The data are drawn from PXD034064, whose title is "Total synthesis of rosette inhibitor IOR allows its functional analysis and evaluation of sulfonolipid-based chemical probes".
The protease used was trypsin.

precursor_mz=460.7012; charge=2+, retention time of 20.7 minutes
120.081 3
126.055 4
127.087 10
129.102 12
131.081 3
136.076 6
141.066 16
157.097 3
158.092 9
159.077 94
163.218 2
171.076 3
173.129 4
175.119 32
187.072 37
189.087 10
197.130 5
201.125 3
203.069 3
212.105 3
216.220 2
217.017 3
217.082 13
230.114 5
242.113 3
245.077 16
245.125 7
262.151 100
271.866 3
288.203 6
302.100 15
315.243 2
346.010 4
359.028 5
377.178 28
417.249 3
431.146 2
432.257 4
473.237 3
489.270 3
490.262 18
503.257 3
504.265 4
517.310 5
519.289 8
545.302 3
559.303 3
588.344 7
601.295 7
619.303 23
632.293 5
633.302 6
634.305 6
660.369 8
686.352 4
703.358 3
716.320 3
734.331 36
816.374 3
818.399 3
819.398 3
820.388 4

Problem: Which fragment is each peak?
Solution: 262.151 (y2), 159.077 (a2), 187.072 (b2), 734.331 (y6), 175.119 (y1), 377.178 (y3), 619.303 (y5), 490.262 (y4), 245.077 (DE internal), 302.100 (b3), 217.082 (DE-CO internal), 158.092 (y1-NH3), 245.125 (y2-NH3), 601.295 (y5-H2O), 716.320 (y6-H2O), 473.237 (y4-NH3), 431.146 (b4)

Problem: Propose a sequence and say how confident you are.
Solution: DADEIDSR - firm